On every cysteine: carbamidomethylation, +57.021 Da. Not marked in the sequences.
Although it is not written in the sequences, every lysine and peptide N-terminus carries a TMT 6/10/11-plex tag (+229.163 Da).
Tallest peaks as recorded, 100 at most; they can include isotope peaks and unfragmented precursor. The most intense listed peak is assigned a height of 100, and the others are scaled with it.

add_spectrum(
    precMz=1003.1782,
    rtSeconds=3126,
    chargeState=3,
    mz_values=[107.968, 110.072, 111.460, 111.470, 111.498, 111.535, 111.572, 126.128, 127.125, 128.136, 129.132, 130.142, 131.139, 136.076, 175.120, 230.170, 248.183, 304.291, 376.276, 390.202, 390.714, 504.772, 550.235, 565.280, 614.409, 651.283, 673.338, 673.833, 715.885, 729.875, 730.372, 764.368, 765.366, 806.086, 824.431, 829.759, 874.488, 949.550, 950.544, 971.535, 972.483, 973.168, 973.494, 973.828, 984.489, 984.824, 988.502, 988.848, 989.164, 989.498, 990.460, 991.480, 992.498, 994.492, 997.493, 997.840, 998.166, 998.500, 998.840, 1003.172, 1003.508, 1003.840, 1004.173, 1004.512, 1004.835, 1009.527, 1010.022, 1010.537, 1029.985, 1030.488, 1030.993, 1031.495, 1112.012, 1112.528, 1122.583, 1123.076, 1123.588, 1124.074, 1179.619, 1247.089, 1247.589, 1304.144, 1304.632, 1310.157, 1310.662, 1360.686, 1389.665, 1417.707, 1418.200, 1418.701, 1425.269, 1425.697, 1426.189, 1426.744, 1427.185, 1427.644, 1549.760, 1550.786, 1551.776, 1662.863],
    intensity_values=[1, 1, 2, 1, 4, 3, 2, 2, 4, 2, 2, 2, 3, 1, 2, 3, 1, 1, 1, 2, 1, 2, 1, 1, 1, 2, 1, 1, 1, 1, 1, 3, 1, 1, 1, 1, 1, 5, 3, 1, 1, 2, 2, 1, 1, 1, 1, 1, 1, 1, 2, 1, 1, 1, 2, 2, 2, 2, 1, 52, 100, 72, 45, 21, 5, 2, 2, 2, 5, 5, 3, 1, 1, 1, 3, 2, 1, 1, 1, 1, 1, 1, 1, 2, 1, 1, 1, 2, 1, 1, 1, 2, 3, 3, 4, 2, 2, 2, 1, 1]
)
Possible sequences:
  CCTLPEAQRLPCVEDYLSAILNR - almost certain, 99%
PTMs: only the fixed ones | Calculated monoisotopic mass: 3006.4928 Da | Intensity explained: 76% | Bonds covered: 11 of 22 | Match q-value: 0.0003 | Order taken from the database: P5-E6, A7-R9, P11-E14, Y16-A19, I20-N22
Peak annotations:
reporter: 126.128
reporter: 127.125
reporter: 128.136
reporter: 129.132
reporter: 130.142
reporter: 131.139
Y immonium: 136.076
y1: 175.120
intact tag: 230.170
b1: 390.202
b2: 550.235
b3: 651.283
b9++: 673.338
b10++: 729.875
b10++ 13C: 730.372
b4: 764.368
b4 13C: 765.366
y8: 949.550
b14++: 972.483
b6: 990.460
precursor-NH3+++: 997.493
precursor+++: 1003.172
precursor+++ 13C: 1003.508
precursor+++ 13C2: 1003.840
precursor+++ 13C3: 1004.173
y17++: 1009.527
y17++ 13C: 1010.022
b15++: 1029.985
b15++ 13C: 1030.488
b15++ 13C2: 1030.993
b15++ 13C3: 1031.495
y19++: 1122.583
y19++ 13C: 1123.076
b19++: 1247.089
b19++ 13C: 1247.589
y13: 1549.760
y14: 1662.863

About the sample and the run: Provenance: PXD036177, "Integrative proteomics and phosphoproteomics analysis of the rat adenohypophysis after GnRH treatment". Species sampled: Rattus norvegicus. Conditions of this sample: material: adenohypophysis; multiplexed conditions: negative control and GnRH (gonadorelin) treated. The protease here was trypsin. The mass spectrometer used was Q Exactive HF, with HCD as the fragmentation method.